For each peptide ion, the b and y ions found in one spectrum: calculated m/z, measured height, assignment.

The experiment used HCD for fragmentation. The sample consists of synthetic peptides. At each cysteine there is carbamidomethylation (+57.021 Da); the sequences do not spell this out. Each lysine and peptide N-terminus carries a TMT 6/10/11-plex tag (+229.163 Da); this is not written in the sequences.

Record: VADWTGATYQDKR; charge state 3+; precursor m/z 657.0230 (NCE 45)
175.12 36 y1
266.69 51 y2++
324.21 1 y3++
329.24 37 b1
400.28 20 b2
469.77 2 y5++
515.30 100 b3
520.29 1 y6++
532.38 41 y2
584.32 5 y8++
634.84 3 y9++
647.40 2 y3
701.38 16 b4
727.88 3 y10++
775.46 3 y4
785.40 2 y11++
802.43 9 b5
859.45 16 b6
930.49 7 b7
938.53 4 y5
1031.54 2 b8
1039.57 3 y6
1110.61 2 y7
1167.63 7 y8
1268.68 5 y9
1437.68 1 b11
1454.76 2 y10
1640.82 1 y12

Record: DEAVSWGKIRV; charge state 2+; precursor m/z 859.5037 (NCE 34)
345.20 100 b1
387.27 4 y3
474.24 44 b2
545.28 46 b3
622.89 11 y9++
644.35 29 b4
666.37 10 b8++
687.41 39 y10++
731.38 15 b5
800.96 19 b10++
987.63 12 y6
1074.66 28 y7
1173.73 11 y8
1244.77 15 y9
1373.81 19 y10

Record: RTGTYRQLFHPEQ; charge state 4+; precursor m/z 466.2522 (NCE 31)
147.08 18 y1
276.12 2 y2
322.19 2 b6+++
373.17 16 y3
402.57 3 b8+++
451.59 18 b9+++
482.78 2 b6++
497.28 100 b10+++
529.63 3 b11+++
546.81 1 b7++
572.64 14 b12+++
603.35 4 b8++
676.89 25 b9++
745.41 10 b10++

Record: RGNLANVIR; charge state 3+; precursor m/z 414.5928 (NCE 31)
175.12 85 y1
193.64 4 b1++
222.15 7 b2++
279.17 12 b3++
288.20 13 y2
335.71 9 b4++
371.23 15 b5++
387.27 23 y3
428.25 100 b6++
428.75 98 y8++
477.79 59 b7++
501.31 59 y4
534.33 13 b8++
557.34 6 b3
572.35 36 y5
855.50 13 b6
856.50 13 y8
954.57 5 b7

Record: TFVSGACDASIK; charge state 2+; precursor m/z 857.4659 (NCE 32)
331.22 59 b1
376.28 95 y1
478.29 73 b2
489.36 26 y2
576.39 35 y3
577.35 76 b3
647.43 100 y4
664.39 38 b4
721.41 19 b5
762.46 17 y5
792.45 24 b6
922.49 26 y6
952.48 10 b7
993.52 11 y7
1050.55 39 y8
1067.50 70 b8
1137.58 74 y9
1225.57 25 b10
1236.65 28 y10
1338.66 15 b11
1383.71 26 y11

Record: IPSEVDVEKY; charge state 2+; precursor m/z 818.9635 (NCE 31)
343.25 100 b1
440.31 2 b2
527.34 2 b3
539.34 15 y2
647.84 8 y9++
656.38 6 b4
668.38 10 y3
728.43 11 b9++
755.45 3 b5
767.45 20 y4
870.48 12 b6
882.48 10 y5
969.55 3 b7
981.55 7 y6
1098.59 4 b8
1110.59 3 y7
1197.62 4 y8
1294.67 93 y9

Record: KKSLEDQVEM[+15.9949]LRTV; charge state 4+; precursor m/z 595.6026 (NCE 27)
425.29 10 b5+++
463.63 100 b6+++
506.31 60 b7+++
539.34 60 b8+++
582.35 50 b9+++
631.36 10 b10+++
635.35 10 y5
758.97 20 b7++
764.40 20 y6
991.52 10 y8

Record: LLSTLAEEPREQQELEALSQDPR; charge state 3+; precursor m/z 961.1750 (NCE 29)
175.12 6 y1
272.17 100 y2
343.25 6 b1
456.34 5 b2
543.37 2 b3
644.42 3 b4
757.50 4 b5
786.41 1 y7
828.54 3 b6
898.45 9 y15++
927.49 3 b14++
957.58 6 b7
962.97 1 y16++
984.04 1 b15++
1028.54 1 y9
1048.56 5 b16++
1084.08 5 b17++
1086.62 11 b8
1140.62 5 b18++
1184.13 1 b19++
1213.59 1 y21++
1248.16 1 b20++
1270.14 3 y22++
1305.68 48 b21++

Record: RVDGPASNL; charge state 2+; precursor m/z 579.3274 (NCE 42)
132.10 15 y1
246.14 15 y2
329.20 47 b4++
333.18 5 y3
377.72 68 b5++
386.27 30 b1
413.24 55 b6++
456.76 47 b7++
485.34 8 b2
501.27 5 y5
513.78 43 b8++
600.37 100 b3
657.39 15 b4
754.44 5 b5
825.48 15 b6
912.51 8 b7
1026.55 8 b8

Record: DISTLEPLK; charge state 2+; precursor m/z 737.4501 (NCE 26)
345.20 29 b1
376.28 28 y1
458.28 26 b2
489.36 3 y2
545.31 15 b3
586.41 100 y3
646.36 17 b4
715.46 39 y4
759.45 28 b5
828.54 15 y5
888.49 78 b6
929.59 10 y6
985.54 3 b7
1016.62 26 y7
1098.62 12 b8
1129.70 13 y8

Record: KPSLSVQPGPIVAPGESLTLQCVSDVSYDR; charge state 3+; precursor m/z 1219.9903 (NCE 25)
175.12 6 y1
290.15 4 y2
294.22 1 b1++
453.21 4 y3
486.32 2 b5++
535.85 4 b6++
540.24 17 y4
587.43 9 b1
599.88 52 b7++
639.31 8 y5
648.41 3 b8++
676.92 18 b9++
725.45 3 b10++
754.34 5 y6
781.99 38 b11++
831.52 60 b12++
841.37 14 y7
867.04 100 b13++
884.60 2 b4
915.57 1 b14++
940.44 5 y8
944.08 2 b15++
963.45 31 y17++
971.63 2 b5
998.97 12 y18++
1008.60 7 b16++
1048.50 2 y19++
1052.11 4 b17++
1070.70 13 b6
1100.47 11 y9
1108.66 6 b18++
1153.57 4 y21++
1159.18 5 b19++
1198.76 81 b7
1228.53 13 y10
1230.61 33 y23++
1279.75 5 b21++
1341.61 6 y11
1352.83 7 b9
1409.30 2 b23++
1442.66 7 y12
1555.74 1 y13
1562.97 4 b11
1642.77 3 y14
1662.04 5 b12
1733.07 7 b13
1925.89 7 y17
1996.93 2 y18